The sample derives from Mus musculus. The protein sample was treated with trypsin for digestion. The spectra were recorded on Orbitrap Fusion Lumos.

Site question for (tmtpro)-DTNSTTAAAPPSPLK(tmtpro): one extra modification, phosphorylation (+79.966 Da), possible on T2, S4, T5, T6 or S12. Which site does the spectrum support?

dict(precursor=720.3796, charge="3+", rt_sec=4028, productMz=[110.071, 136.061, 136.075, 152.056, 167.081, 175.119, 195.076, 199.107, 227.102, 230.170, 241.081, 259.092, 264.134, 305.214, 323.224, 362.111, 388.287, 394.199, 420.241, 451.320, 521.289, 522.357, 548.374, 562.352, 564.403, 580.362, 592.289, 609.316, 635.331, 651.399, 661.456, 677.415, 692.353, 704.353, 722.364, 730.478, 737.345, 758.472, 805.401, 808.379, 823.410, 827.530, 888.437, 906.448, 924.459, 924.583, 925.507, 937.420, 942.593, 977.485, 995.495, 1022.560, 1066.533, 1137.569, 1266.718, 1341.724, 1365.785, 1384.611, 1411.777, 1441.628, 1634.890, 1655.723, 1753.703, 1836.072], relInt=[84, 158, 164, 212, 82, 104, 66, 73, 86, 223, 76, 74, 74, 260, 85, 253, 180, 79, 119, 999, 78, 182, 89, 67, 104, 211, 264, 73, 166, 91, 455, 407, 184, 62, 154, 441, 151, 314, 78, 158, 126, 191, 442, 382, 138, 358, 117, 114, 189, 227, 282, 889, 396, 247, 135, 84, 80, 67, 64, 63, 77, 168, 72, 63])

Ion evidence (b7 at 995.495, y6 at 1022.560 and b8 at 1066.533) fits S12, not T6. Take b7 at 995.495, y6 at 1022.560 and b8 at 1066.533: this evidence fits S12 and not T5. Localization to S12 is in line with b7 at 995.495, y6 at 1022.560 and b8 at 1066.533; localization to S4 is not. The answer is S12, corresponding to (tmtpro)-DTNSTTAAAPPS(ph)PLK(tmtpro).

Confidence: 99%
Annotated peaks:
451.320,y1
564.403,y2
661.456,y3
925.507,y5
1022.560,y6
420.241,b1
521.289,b2
635.331,b3
722.364,b4
823.410,b5
924.459,b6
995.495,b7
1066.533,b8
1137.569,b9
730.478,y4-H3PO4
827.530,y5-H3PO4
924.583,y6-H3PO4
704.353,b4-H2O
805.401,b5-H2O
906.448,b6-H2O
977.485,b7-H2O
362.111,int. PPS(ph)
305.214,tag ion